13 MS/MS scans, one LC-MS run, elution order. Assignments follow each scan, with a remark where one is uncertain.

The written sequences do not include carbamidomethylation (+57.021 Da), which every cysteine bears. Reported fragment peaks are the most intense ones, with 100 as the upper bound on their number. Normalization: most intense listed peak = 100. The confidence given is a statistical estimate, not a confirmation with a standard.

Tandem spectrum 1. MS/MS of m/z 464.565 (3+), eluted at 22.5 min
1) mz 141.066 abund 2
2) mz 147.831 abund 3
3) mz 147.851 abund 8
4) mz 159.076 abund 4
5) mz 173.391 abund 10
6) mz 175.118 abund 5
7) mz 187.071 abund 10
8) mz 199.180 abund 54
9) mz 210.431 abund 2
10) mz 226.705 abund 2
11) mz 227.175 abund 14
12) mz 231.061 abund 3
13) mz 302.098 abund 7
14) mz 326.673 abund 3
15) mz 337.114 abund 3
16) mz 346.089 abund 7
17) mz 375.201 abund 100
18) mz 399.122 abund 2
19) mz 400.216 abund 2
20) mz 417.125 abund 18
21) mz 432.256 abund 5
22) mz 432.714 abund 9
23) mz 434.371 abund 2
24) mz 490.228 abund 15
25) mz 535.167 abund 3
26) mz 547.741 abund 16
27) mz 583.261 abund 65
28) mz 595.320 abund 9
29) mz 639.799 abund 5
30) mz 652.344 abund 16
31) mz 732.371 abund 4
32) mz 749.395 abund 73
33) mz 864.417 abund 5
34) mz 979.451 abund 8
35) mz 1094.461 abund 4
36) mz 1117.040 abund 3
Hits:
  LIADDDPGYKER (very strong)
Mods: none | Order not shown by the fragments: K10-E11
Ion assignments:
m/z 159.076: internal AD-28
m/z 175.118: y1
m/z 187.071: internal AD
m/z 199.180: a2
m/z 227.175: b2
m/z 231.061: internal DD
m/z 302.098: internal ADD
m/z 326.673: y5(2+)
m/z 346.089: internal DDD
m/z 375.201: y6(2+)
m/z 417.125: internal ADDD
m/z 432.256: y3
m/z 432.714: y7(2+)
m/z 490.228: y8(2+)
m/z 547.741: y9(2+)
m/z 583.261: y10(2+)
m/z 595.320: y4
m/z 639.799: y11(2+)
m/z 652.344: y5
m/z 732.371: y6-17
m/z 749.395: y6
m/z 864.417: y7
m/z 979.451: y8
m/z 1094.461: y9

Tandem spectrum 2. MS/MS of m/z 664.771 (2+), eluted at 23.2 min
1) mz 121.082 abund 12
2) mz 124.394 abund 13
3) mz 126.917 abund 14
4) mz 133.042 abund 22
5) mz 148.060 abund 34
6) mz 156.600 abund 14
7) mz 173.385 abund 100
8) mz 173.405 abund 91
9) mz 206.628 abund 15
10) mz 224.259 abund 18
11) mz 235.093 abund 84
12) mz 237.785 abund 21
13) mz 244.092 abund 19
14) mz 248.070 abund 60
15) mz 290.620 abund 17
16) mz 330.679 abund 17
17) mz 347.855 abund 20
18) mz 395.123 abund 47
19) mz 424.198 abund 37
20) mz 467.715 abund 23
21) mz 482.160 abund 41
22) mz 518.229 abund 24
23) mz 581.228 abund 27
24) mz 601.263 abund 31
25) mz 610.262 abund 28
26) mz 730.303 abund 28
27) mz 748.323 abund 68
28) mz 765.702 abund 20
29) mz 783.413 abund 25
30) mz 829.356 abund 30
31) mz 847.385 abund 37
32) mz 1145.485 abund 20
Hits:
  LM(+15.99)EGATEVSCSE (very strong)
Mods: oxidation on M2 | Order not shown by the fragments: L1-A5, T6-E7
Ion assignments:
m/z 133.042: C(cam) immonium
m/z 148.060: y1
m/z 235.093: y2
m/z 395.123: y3
m/z 482.160: y4
m/z 518.229: b5
m/z 581.228: y5
m/z 601.263: b6-18
m/z 730.303: b7-18
m/z 748.323: b7
m/z 847.385: b8

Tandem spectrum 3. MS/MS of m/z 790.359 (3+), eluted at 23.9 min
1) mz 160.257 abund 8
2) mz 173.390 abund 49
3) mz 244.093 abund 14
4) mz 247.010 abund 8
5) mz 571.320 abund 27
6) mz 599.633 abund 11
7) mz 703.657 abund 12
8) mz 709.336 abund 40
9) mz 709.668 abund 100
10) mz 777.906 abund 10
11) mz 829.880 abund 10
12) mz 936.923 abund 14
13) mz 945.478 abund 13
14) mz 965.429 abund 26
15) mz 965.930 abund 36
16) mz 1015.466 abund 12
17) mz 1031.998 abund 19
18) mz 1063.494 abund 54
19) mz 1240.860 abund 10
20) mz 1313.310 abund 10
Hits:
  NEPVGSQASCHQEGM(+15.99)AVPIGER (weak)
Ion assignments:
m/z 244.093: b2
m/z 571.320: y5
m/z 936.923: y17(2+)
m/z 945.478: y9
m/z 965.429: y18(2+)
m/z 965.930: y18(2+) M+1
m/z 1063.494: y20(2+)

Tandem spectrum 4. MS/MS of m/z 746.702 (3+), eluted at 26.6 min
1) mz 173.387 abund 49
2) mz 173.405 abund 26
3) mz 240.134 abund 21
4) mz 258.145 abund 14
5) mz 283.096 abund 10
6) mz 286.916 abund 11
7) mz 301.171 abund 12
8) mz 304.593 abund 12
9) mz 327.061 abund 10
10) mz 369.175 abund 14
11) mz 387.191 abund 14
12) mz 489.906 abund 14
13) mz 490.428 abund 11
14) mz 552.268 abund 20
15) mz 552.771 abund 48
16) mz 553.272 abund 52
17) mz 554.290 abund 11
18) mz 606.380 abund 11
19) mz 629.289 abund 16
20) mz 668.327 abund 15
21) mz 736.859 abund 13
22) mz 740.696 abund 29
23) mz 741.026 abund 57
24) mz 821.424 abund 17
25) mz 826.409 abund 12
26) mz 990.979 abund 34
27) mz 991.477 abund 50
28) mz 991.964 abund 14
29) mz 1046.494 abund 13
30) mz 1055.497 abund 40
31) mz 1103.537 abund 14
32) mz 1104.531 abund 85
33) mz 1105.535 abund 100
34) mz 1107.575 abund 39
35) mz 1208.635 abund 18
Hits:
  KEEAEVRN(+0.98)NADTLVYQTEK (weak)
  KEEAEVRNN(+0.98)ADTLVYQTEK (weak)
The peaks do not settle the modification site.
Ion assignments under the best match:
m/z 240.134: b2-18
m/z 258.145: b2
m/z 369.175: b3-18
m/z 387.191: b3
m/z 629.289: b11(2+)
m/z 668.327: y5
m/z 740.696: precursor-18(3+)
m/z 741.026: precursor-17(3+)
m/z 826.409: y14(2+)
m/z 990.979: y17(2+)
m/z 991.477: y17(2+) M+1
m/z 1046.494: b18(2+)
m/z 1055.497: y18(2+)

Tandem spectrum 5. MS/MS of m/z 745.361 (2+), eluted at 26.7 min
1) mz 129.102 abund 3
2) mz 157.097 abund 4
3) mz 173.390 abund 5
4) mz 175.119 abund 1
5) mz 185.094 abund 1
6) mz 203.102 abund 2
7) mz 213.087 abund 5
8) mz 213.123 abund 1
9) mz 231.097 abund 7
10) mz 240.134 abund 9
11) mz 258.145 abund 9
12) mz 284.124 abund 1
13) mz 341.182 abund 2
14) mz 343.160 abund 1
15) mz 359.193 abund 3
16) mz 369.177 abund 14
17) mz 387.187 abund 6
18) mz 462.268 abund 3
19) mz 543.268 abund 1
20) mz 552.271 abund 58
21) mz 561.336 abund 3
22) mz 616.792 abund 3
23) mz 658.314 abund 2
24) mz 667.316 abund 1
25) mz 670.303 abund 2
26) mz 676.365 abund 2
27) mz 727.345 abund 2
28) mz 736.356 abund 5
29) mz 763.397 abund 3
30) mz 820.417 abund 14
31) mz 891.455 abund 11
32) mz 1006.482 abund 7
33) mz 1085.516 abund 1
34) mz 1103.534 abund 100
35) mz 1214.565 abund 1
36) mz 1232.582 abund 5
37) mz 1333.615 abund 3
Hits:
  GVTEPDAGSDVSSLR (very strong)
Mods: none | Order not shown by the fragments: G1-V2, S12-L14
Ion assignments:
m/z 129.102: a2
m/z 157.097: b2
m/z 175.119: y1
m/z 185.094: internal PD-28
m/z 203.102: internal TE-28
m/z 213.087: internal PD
m/z 231.097: internal TE
m/z 240.134: b3-18
m/z 258.145: b3
m/z 284.124: internal PDA
m/z 359.193: a4
m/z 369.177: b4-18
m/z 387.187: b4
m/z 462.268: y4
m/z 543.268: y11-18(2+)
m/z 552.271: y11(2+)
m/z 561.336: y5
m/z 616.792: y12(2+)
m/z 658.314: y13-18(2+)
m/z 667.316: y13(2+)
m/z 670.303: b7
m/z 676.365: y6
m/z 736.356: precursor-18(2+)
m/z 763.397: y7
m/z 820.417: y8
m/z 891.455: y9
m/z 1006.482: y10
m/z 1085.516: y11-18
m/z 1103.534: y11
m/z 1214.565: y12-18
m/z 1232.582: y12
m/z 1333.615: y13

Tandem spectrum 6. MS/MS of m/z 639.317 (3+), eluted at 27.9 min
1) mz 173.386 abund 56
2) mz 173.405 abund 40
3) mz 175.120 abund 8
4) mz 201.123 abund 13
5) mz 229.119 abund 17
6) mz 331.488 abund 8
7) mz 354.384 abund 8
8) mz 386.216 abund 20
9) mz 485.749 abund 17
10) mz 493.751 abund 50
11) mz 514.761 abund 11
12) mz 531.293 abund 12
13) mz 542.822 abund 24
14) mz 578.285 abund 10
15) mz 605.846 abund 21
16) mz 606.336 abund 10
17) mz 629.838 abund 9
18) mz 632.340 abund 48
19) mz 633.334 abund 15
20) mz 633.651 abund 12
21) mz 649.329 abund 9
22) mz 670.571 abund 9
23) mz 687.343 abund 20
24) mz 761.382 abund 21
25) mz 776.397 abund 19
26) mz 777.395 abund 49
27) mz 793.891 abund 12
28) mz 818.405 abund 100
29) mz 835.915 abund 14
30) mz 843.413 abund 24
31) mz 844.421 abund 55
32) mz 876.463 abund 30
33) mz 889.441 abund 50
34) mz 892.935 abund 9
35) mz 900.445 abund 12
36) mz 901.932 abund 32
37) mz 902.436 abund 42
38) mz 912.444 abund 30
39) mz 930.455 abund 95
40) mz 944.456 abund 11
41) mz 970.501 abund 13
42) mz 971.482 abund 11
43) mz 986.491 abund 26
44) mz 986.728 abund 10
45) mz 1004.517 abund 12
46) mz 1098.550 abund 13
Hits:
  LDTERLDSPAGETNQ(+0.98)LR (weak)
  LDTERLDSPAGETN(+0.98)QLR (weak)
The peaks do not settle the modification site.
Ion assignments under the best match:
m/z 175.120: y1
m/z 201.123: a2
m/z 229.119: b2
m/z 493.751: y9(2+)
m/z 531.293: y4
m/z 578.285: b11(2+)
m/z 632.340: y5
m/z 633.651: precursor-17(3+)
m/z 761.382: y6
m/z 793.891: y14(2+)
m/z 818.405: y7
m/z 835.915: y15-17(2+)
m/z 844.421: y15(2+)
m/z 889.441: y8
m/z 892.935: y16-18(2+)
m/z 901.932: y16(2+)
m/z 902.436: y16(2+) M+1
m/z 912.444: b8-18
m/z 930.455: b8
m/z 986.491: y9
m/z 1098.550: b10

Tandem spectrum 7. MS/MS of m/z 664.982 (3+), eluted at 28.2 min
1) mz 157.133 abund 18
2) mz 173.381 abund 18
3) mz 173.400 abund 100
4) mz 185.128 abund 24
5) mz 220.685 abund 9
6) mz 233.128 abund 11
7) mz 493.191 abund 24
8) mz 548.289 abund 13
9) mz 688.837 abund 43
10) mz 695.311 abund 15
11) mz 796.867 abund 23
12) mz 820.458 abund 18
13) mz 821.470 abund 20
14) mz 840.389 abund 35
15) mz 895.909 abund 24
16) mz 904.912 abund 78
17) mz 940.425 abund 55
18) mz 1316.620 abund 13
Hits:
  LAESSEPRPVAPEHPDDF (strong)
Mods: none | Order not shown by the fragments: S5-E6, P7-H14, P15-F18
Ion assignments:
m/z 157.133: a2
m/z 185.128: b2
m/z 493.191: y4
m/z 688.837: y12(2+)
m/z 796.867: y14(2+)
m/z 840.389: y15(2+)
m/z 895.909: y16-18(2+)
m/z 904.912: y16(2+)
m/z 940.425: y17(2+)

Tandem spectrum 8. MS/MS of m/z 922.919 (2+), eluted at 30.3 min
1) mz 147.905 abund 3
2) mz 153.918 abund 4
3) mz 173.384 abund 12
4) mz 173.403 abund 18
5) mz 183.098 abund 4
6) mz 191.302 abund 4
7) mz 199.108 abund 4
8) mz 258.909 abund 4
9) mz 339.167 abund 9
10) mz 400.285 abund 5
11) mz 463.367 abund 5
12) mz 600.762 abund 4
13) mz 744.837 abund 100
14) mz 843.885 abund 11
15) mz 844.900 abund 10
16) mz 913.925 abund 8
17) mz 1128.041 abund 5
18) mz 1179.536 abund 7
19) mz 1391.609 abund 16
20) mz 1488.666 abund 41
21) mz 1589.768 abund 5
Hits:
  TGPTPPN(+0.98)SETWEEATAR (strong)
Mods: deamidation on N7 | Order not shown by the fragments: T1-G2, P3-T4, P6-N7, S8-R17
Ion assignments:
m/z 199.108: internal PT
m/z 339.167: b4-18
m/z 744.837: y13(2+)
m/z 843.885: y15(2+)
m/z 913.925: precursor-18(2+)
m/z 1179.536: y10
m/z 1391.609: y12
m/z 1488.666: y13

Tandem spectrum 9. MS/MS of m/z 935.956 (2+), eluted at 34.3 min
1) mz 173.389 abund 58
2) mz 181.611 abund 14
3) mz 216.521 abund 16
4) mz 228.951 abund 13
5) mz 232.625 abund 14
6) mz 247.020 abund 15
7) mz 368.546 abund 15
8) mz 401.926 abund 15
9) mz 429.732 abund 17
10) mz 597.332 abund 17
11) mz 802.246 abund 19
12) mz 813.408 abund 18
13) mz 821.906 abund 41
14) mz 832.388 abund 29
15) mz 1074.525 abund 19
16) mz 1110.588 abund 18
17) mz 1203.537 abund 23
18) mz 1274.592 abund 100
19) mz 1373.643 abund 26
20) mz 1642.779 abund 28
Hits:
  VEPTAVAEEINIEGDQ(+0.98)R (weak)
  VEPTAVAEEIN(+0.98)IEGDQR (very weak)
The peaks do not settle the modification site.
Ion assignments under the best match:
m/z 597.332: b6
m/z 821.906: y15(2+)
m/z 832.388: y7
m/z 1074.525: y9
m/z 1203.537: y10
m/z 1274.592: y11
m/z 1373.643: y12
m/z 1642.779: y15

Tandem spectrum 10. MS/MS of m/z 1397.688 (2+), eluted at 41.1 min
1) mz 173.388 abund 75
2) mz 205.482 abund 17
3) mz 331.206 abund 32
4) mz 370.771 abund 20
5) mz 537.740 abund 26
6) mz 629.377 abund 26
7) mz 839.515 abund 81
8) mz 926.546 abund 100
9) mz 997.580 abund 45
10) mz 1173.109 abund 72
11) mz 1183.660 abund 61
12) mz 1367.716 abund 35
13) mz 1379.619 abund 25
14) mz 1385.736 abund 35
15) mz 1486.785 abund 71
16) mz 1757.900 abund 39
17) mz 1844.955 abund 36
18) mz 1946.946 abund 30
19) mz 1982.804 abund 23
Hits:
  SSSTSPSGSATSGTITW(+15.99)WASPIAQVGVR (weak)
Ion assignments:
m/z 331.206: y3
m/z 629.377: y6
m/z 839.515: y8
m/z 926.546: y9
m/z 997.580: y10
m/z 1173.109: y23(2+)
m/z 1183.660: y11
m/z 1367.716: y12-18
m/z 1385.736: y12
m/z 1486.785: y13
m/z 1757.900: y16
m/z 1844.955: y17

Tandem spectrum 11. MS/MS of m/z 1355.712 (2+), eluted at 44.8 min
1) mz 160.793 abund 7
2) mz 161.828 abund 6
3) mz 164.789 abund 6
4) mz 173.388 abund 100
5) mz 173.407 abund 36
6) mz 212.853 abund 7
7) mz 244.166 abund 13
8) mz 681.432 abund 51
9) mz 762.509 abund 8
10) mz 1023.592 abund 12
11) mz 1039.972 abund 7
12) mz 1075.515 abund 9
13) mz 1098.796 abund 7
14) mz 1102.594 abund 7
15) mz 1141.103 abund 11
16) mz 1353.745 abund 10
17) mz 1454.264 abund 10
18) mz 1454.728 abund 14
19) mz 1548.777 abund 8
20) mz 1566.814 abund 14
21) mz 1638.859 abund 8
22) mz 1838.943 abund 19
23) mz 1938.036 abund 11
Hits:
  TLAGSPFVVSNANVNTN(+0.98)GWVPINLPK (moderate)
  TLAGSPFVVSNANVN(+0.98)TNGWVPINLPK (very weak)
  TLAGSPFVVSNAN(+0.98)VNTNGWVPINLPK (very weak)
The peaks do not settle the modification site.
Ion assignments under the best match:
m/z 244.166: y2
m/z 681.432: y6
m/z 1023.592: y9
m/z 1141.103: y21(2+)
m/z 1454.728: b15-17
m/z 1566.814: y14
m/z 1838.943: y17
m/z 1938.036: y18

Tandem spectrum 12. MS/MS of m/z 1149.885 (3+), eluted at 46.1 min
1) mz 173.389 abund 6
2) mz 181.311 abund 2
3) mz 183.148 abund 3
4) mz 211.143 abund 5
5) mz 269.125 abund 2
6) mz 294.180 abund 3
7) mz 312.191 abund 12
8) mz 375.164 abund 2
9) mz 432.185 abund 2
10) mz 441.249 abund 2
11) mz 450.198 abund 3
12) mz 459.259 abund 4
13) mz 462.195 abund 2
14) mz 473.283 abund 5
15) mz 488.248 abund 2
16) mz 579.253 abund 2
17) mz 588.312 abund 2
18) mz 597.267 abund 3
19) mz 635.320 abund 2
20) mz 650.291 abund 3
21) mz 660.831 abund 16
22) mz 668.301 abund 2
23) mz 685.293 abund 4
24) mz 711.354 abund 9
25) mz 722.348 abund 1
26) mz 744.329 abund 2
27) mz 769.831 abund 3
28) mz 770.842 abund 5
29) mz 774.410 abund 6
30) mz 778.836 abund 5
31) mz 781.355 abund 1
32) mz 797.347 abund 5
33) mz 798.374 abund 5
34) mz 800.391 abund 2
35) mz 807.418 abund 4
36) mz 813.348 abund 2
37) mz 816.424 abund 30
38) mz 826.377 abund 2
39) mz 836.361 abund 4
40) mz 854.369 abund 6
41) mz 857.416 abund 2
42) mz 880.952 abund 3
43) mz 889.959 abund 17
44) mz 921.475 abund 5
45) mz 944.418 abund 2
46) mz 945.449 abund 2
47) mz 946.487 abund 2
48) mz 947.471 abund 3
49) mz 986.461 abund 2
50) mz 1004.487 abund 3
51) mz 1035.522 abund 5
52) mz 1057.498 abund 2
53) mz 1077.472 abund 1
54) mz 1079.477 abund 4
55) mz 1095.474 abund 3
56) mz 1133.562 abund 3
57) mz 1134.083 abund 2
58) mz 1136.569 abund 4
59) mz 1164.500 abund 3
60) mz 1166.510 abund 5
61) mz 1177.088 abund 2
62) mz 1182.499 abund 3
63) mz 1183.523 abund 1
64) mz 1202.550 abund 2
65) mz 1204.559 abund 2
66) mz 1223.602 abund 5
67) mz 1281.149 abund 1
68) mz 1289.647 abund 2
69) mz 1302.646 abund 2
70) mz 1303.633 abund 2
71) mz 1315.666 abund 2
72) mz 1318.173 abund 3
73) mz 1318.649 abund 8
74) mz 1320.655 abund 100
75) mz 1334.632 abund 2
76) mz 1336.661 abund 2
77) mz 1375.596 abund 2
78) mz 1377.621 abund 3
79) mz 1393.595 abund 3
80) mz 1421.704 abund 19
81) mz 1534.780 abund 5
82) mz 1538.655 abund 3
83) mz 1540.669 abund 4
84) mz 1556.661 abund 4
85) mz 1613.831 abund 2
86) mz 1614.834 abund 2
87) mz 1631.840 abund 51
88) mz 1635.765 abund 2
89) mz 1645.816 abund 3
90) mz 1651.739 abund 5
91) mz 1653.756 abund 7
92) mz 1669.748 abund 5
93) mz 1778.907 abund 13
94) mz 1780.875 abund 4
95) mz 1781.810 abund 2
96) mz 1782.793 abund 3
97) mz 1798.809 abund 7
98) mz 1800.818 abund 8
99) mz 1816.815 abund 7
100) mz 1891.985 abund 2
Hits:
  GGTAYFAEGP(+15.99)GASPNYIFPLTPSTNFSVDNLAR (moderate)
Ion assignments:
m/z 183.148: internal PL-28
m/z 211.143: internal PL
m/z 269.125: b4-18
m/z 294.180: internal PLT-18
m/z 312.191: internal PLT
m/z 375.164: internal PNY
m/z 432.185: b5-18
m/z 450.198: b5
m/z 459.259: internal FPLT
m/z 462.195: internal SPNY
m/z 473.283: y4
m/z 488.248: internal PNYI
m/z 579.253: b6-18
m/z 588.312: y5
m/z 597.267: b6
m/z 635.320: internal PNYIF
m/z 650.291: b7-18
m/z 660.831: y12(2+)
m/z 668.301: b7
m/z 711.354: y13(2+)
m/z 774.410: y7
m/z 797.347: b8
m/z 807.418: y15-18(2+)
m/z 816.424: y15(2+)
m/z 826.377: a9
m/z 836.361: b9-18
m/z 854.369: b9
m/z 880.952: y16-18(2+)
m/z 889.959: y16(2+)
m/z 921.475: y8
m/z 1035.522: y9
m/z 1077.472: b12-18
m/z 1095.474: b12
m/z 1136.569: y10
m/z 1164.500: b13-18
m/z 1177.088: y21(2+)
m/z 1182.499: b13
m/z 1223.602: y11
m/z 1302.646: y12-18
m/z 1303.633: y12-17
m/z 1320.655: y12
m/z 1375.596: b15-18
m/z 1393.595: b15
m/z 1421.704: y13
m/z 1534.780: y14
m/z 1538.655: b16-18
m/z 1556.661: b16
m/z 1613.831: y15-18
m/z 1614.834: y15-18 M+1
m/z 1631.840: y15
m/z 1651.739: b17-18
m/z 1669.748: b17
m/z 1778.907: y16
m/z 1798.809: b18-18
m/z 1816.815: b18
m/z 1891.985: y17

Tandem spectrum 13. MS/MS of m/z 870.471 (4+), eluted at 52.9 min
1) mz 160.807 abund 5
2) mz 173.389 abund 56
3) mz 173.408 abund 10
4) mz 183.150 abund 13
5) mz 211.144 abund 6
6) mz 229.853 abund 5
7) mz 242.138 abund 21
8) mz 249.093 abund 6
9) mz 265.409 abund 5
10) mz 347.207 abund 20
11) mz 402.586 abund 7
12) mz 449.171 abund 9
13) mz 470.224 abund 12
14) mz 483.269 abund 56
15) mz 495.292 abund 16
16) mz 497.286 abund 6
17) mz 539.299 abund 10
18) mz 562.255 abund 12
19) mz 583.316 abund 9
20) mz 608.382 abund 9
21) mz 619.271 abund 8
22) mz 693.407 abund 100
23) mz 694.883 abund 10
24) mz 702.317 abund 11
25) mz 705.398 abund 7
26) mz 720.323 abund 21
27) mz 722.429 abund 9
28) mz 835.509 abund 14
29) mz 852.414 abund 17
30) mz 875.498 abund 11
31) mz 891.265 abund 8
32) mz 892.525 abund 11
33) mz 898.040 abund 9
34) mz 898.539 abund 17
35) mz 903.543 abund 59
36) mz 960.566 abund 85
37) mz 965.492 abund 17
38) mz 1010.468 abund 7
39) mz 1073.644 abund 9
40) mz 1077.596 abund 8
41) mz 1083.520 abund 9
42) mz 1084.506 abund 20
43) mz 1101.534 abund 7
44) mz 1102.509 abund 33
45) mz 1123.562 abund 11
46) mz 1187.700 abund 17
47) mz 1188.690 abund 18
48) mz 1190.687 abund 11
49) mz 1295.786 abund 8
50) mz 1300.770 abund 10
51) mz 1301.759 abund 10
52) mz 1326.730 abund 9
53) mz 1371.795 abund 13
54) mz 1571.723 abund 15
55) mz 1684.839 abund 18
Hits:
  GDFQ(+0.98)IGTPEGVPLGSDIPVNLAINLGPLPLPPGGR (strong)
Mods: deamidation on Q4 | Order not shown by the fragments: G1-Q4, P8-V11, P12-D16, P18-L21, P27-L28, P29-L30, P31-R35
Ion assignments:
m/z 183.150: internal PL-28
m/z 211.144: internal PL
m/z 242.138: y5(2+)
m/z 347.207: y7(2+)
m/z 449.171: b4
m/z 470.224: internal PLGSD
m/z 483.269: y5
m/z 495.292: internal PVNLA
m/z 562.255: b5
m/z 608.382: internal PVNLAI
m/z 619.271: b6
m/z 693.407: y7
m/z 702.317: b7-18
m/z 720.323: b7
m/z 898.040: y18(2+)
m/z 898.539: y18(2+) M+1
m/z 903.543: y9
m/z 960.566: y10
m/z 1073.644: y11
m/z 1084.506: b11-18
m/z 1102.509: b11
m/z 1187.700: y12
m/z 1300.770: y13
m/z 1371.795: y14
m/z 1571.723: b16
m/z 1684.839: b17

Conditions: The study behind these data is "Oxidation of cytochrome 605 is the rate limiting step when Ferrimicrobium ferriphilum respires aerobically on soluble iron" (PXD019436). The sample comes from Ferrimicrobium acidiphilum DSM 19497. Sample details: run type: fraction series; strain: DSM 19497; material: cells; fraction: basic reverse phase fraction 03. Peptides were generated by digestion with trypsin. The instrument was Orbitrap Fusion, and the fragmentation method was HCD.